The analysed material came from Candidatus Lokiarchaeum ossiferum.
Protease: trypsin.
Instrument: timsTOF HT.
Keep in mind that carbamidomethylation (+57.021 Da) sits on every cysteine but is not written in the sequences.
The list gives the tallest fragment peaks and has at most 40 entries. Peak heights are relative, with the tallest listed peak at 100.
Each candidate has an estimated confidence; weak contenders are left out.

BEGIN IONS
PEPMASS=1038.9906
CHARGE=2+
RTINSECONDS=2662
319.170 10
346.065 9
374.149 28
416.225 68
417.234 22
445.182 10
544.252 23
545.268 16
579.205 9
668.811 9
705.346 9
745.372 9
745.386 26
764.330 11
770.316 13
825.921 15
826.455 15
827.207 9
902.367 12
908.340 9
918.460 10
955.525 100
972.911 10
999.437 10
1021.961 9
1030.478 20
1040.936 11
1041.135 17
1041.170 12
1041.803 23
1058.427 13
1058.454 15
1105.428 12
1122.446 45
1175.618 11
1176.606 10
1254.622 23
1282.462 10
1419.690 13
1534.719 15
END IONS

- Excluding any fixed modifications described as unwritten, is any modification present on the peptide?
  Negative.

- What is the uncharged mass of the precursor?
  2075.967 Da, the result of (m/z minus 1.00728) times 2.

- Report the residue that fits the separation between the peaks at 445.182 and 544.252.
  Delta = 99.070; match: valine (V) (residue mass 99.068).

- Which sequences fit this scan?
  NQMAVDENGYPLSLEPSGR, probability 0.99

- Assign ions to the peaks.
  * 319.170 = y3 +SGR
* 416.225 = y4 +P
* 545.268 = y5 +E
* 745.386 = y7 +SL
* 955.525 = y9 +PL
* 1175.618 = y11 +GY
* 374.149 = b3 +NQM
* 445.182 = b4 +A
* 544.252 = b5 +V
* 902.367 = b8 +DEN
* 1122.446 = b10 +GY
* 770.316 = b7-H2O
* 1105.428 = b10-NH3
* 1030.478 = precursor-NH3^2+